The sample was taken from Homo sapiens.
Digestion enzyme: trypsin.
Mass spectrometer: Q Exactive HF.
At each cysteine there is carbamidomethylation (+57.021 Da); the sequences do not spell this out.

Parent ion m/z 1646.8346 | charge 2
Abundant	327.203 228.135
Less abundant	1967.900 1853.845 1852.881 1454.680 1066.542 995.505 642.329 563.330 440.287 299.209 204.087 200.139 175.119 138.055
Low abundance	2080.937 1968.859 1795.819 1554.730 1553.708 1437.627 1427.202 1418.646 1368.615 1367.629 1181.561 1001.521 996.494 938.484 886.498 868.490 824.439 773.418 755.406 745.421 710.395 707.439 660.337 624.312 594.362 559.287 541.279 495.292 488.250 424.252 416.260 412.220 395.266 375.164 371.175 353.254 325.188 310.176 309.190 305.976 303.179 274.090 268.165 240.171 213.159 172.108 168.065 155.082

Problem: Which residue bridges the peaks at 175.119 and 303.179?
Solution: The residue matching the gap of 128.060 is glutamine (Q), residue mass 128.059.

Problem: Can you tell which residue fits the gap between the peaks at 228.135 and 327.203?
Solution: The residue mass of valine (V) is 99.068, which matches the gap of 99.068.

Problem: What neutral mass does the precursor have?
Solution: The calculation (m/z − 1.00728) × 2 returns 3291.655 Da.

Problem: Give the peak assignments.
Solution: 175.12 = y(1) +R | 303.18 = y(2) +Q | 416.26 = y(3) +L | 563.33 = y(4) +F | 710.40 = y(5) +F | 824.44 = y(6) +N | 938.48 = y(7) +N | 995.51 = y(8) +G | 1066.54 = y(9) +A | 1181.56 = y(10) +D | 1367.63 = y(12) +GE | 1454.68 = y(13) +S | 1553.71 = y(14) +V | 1795.82 = y(16) +NQ | 1852.88 = y(17) +G | 1967.90 = y(18) +D | 2080.94 = y(19) +I | 1427.20 = y(27)(2+) | 228.14 = b(2) +NL | 327.20 = b(3) +V | 440.29 = b(4) +L | 594.36 = b(6) +PG | 707.44 = b(7) +I | 1437.63 = y(13)-NH3 | 309.19 = b(3)-H2O | 310.18 = b(3)-NH3 | 200.14 = a(2) | 299.21 = a(3) | 155.08 = int PG | 213.16 = int LV | 268.17 = int LPG | 325.19 = int PGIG | 412.22 = int PGIGS | 559.29 = int PGIGSF

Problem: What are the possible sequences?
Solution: NLVLPGIGSFTIIDGNQVSGEDAGNNFFLQR
ID confidence: 0.99

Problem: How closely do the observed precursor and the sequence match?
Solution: The deviation from the calculated m/z of 1646.8335 is +0.7 ppm.